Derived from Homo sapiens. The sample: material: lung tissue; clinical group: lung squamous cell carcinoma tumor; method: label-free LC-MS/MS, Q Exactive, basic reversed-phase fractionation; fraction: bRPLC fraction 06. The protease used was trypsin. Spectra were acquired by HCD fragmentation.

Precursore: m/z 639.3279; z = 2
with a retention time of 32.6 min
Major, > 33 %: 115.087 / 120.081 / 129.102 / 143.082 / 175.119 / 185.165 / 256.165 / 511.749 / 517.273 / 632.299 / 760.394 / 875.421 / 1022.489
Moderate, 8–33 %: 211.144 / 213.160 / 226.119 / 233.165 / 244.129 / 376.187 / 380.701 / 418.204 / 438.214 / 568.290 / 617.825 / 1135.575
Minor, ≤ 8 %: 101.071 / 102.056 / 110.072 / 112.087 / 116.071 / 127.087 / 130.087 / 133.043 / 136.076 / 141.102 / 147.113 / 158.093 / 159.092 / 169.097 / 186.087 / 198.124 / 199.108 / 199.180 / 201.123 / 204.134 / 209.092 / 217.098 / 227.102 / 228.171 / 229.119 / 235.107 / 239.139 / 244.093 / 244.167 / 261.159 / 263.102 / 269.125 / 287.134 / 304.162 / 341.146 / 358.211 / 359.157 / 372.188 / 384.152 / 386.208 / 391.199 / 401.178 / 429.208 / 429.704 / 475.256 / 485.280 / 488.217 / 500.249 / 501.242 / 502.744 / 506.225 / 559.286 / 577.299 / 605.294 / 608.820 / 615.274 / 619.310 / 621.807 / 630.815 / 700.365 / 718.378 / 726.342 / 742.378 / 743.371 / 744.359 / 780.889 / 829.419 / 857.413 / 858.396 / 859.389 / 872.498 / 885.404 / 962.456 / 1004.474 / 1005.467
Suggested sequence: [Carbamyl]-VLFDKDVNER [almost certain]
PTMs: carbamylation on the N-terminus
Formula: C55H88N16O19
Bond coverage: 9 of 9
From protein: Signal transducer and activator of transcription 1-alpha/beta (STAT1, P42224)
Protein's organism: Homo sapiens
Order not fixed by the main ion series: none
Labelled peaks: 102.056 is E immonium; 112.087 is R-NH3 immonium; 115.087 is a1; 120.081 is F immonium; 143.082 is b1; 158.093 is y1-NH3; 175.119 is y1; 228.171 is a2; 233.165 is int. LF-CO; 235.107 is int. FD-CO; 244.093 is int. NE; 244.129 is int. DK; 256.165 is b2; 261.159 is int. LF; 263.102 is int. FD; 287.134 is y2-NH3; 304.162 is y2; 359.157 is int. DKD; 372.188 is b6-H2O^2+; 376.187 is int. LFD; 380.701 is y6^2+; 391.199 is int. FDK; 401.178 is y3-NH3; 418.204 is y3; 429.208 is y7-H2O^2+; 429.704 is y7-NH3^2+; 438.214 is y7^2+; 500.249 is b4-H2O; 502.744 is y8-H2O^2+; 506.225 is int. FDKD; 511.749 is y8^2+; 517.273 is y4; 559.286 is y9-H2O^2+; 568.290 is y9^2+; 615.274 is y5-NH3; 630.815 is precursor-NH3^2+; 632.299 is y5; 742.378 is y6-H2O; 743.371 is b6-H2O; 744.359 is b6-NH3; 760.394 is y6; 857.413 is y7-H2O; 858.396 is y7-NH3; 875.421 is y7; 1004.474 is y8-H2O; 1005.467 is y8-NH3; 1022.489 is y8; 1135.575 is y9